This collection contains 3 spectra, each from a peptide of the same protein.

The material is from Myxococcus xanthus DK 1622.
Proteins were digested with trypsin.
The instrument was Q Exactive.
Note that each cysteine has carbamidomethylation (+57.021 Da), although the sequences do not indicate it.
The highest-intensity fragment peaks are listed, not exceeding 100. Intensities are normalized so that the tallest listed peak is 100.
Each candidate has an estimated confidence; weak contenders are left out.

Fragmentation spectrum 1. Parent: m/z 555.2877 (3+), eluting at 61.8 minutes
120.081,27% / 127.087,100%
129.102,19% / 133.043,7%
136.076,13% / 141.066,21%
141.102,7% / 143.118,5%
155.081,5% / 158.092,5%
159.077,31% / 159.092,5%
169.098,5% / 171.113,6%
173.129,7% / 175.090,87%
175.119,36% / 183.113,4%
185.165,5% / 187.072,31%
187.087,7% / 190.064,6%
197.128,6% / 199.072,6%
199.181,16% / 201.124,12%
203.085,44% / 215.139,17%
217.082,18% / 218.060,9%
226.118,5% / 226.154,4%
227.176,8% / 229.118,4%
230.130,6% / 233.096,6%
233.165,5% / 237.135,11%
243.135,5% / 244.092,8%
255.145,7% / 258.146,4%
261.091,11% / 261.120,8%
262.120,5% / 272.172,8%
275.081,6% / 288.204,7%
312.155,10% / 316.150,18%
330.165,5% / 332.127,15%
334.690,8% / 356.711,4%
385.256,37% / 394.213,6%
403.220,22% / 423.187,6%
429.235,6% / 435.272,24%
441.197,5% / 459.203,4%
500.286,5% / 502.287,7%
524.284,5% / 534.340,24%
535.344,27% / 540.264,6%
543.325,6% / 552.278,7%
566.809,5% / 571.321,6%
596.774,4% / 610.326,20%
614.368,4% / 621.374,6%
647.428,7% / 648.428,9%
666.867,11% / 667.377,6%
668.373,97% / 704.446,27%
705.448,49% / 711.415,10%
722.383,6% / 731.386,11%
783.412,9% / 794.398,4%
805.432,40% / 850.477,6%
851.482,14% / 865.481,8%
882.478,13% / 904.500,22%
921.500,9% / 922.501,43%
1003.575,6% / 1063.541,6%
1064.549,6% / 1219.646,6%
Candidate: AMELSEVVHPADLPR
Match confidence: 99%
Close rivals: none found
What each peak is: 158.092: y1-NH3, 175.090: a2, 175.119: y1, 203.085: b2, 255.145: y2-NH3, 272.172: y2, 312.155: ELS-H2O internal, 316.150: SEV internal, 330.165: ELS internal, 332.127: b3, 334.690: y6++, 385.256: y3, 394.213: y7-H2O++, 403.220: y7++, 429.235: LSEV internal, 500.286: y4, 502.287: y9++, 566.809: y10++, 571.321: y5, 610.326: y11++, 666.867: y12++, 668.373: y6, 722.383: y13-H2O++, 731.386: y13++, 805.432: y7, 904.500: y8, 1003.575: y9, 1219.646: y11

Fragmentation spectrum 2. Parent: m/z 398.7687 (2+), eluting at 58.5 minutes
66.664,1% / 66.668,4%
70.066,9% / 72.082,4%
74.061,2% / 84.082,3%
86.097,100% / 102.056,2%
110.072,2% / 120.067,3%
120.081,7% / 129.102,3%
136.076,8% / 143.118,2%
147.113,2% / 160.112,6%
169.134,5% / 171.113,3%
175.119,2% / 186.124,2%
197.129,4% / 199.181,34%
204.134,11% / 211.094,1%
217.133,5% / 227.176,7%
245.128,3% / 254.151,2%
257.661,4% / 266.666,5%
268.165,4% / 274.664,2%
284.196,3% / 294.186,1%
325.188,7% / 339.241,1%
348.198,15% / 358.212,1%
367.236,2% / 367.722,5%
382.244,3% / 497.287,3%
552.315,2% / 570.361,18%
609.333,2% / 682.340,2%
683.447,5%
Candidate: LLGLPVGK
Match confidence: 99%
Close rivals: none found
What each peak is: 70.066: immonium P, 72.082: immonium V, 84.082: immonium K-NH3, 86.097: immonium L/I, 129.102: y1-H2O, 143.118: LG-CO internal, 147.113: y1, 169.134: PV-CO internal, 171.113: LG internal, 186.124: y2-H2O, 197.129: PV internal, 199.181: a2, 204.134: y2, 227.176: b2, 254.151: PVG internal, 268.165: GLP internal, 284.196: b3, 367.236: GLPV internal, 382.244: y4-H2O, 570.361: y6, 683.447: y7

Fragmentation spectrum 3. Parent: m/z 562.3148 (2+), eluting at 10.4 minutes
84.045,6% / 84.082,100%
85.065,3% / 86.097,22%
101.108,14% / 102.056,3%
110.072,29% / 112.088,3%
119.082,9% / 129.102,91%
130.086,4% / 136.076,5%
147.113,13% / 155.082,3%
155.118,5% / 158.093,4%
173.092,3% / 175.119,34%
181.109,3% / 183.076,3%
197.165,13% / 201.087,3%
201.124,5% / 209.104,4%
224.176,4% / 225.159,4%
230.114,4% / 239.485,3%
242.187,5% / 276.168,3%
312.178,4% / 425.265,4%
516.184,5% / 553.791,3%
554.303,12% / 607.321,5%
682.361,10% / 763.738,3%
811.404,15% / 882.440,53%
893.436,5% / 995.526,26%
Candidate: KLAEQELHR
Match confidence: 99%
Close rivals: none found
What each peak is: 84.045: immonium E-H2O, 84.082: immonium K-NH3, 86.097: immonium L/I, 101.108: a1, 102.056: immonium E, 110.072: immonium H, 112.088: immonium R-NH3, 158.093: y1-NH3, 173.092: AE-CO internal, 175.119: y1, 183.076: AE-H2O internal, 201.087: AE internal, 224.176: b2-H2O, 225.159: b2-NH3, 242.187: b2, 312.178: y2, 425.265: y3, 554.303: y4, 682.361: y5, 811.404: y6, 882.440: y7, 995.526: y8

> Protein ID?
histidine kinase (MXAN_0931, Q1DDT1).

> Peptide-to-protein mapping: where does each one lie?
LLGLPVGK (185-192), AMELSEVVHPADLPR (197-211), KLAEQELHR (270-278).

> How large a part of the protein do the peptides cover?
32 of its 777 residues (4%).